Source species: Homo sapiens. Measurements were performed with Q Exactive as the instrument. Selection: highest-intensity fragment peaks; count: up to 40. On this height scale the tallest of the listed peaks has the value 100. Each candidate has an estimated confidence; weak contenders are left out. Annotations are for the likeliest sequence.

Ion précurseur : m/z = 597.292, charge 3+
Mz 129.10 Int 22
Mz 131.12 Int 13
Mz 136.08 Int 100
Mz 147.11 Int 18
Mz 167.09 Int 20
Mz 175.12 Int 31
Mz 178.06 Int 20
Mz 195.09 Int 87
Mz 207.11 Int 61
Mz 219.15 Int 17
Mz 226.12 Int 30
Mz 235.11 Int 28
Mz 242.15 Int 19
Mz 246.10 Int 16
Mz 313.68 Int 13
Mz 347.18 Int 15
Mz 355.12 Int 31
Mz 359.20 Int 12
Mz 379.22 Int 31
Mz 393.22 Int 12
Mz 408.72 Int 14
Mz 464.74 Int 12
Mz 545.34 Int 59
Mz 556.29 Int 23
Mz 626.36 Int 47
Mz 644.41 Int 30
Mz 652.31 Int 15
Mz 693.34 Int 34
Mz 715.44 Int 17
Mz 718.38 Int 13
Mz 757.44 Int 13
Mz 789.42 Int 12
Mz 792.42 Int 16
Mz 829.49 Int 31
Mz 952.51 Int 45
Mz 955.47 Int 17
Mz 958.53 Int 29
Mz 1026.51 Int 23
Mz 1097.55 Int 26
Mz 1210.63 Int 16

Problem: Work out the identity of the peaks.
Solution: [(175.12, "y1 +R"), (393.22, "y3 +AF"), (556.29, "y4 +Y"), (693.34, "y5 +H"), (347.18, "y5++"), (792.42, "y6 +V"), (955.47, "y7 +Y"), (1026.51, "y8 +A"), (1210.63, "y10 +LA"), (718.38, "y12++ +PQ"), (195.09, "b2 +GH"), (355.12, "b3 +C[Carbamidomethyl]"), (178.06, "b3++"), (167.09, "a2"), (207.11, "int AY-CO"), (226.12, "int PQ"), (235.11, "int AY"), (242.15, "int QL"), (136.08, "imm. Y")]

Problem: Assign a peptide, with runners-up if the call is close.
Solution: GHC[Carbamidomethyl]PQLAAYVHYAFR - near certain

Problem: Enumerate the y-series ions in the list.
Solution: y1, y3, y4, y5, y6, y7, y8, y10 and y12.

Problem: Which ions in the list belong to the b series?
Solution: b2 and b3.

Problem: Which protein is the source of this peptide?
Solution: Dedicator of cytokinesis protein 6 (DOCK6, Q96HP0), residues 827 to 841.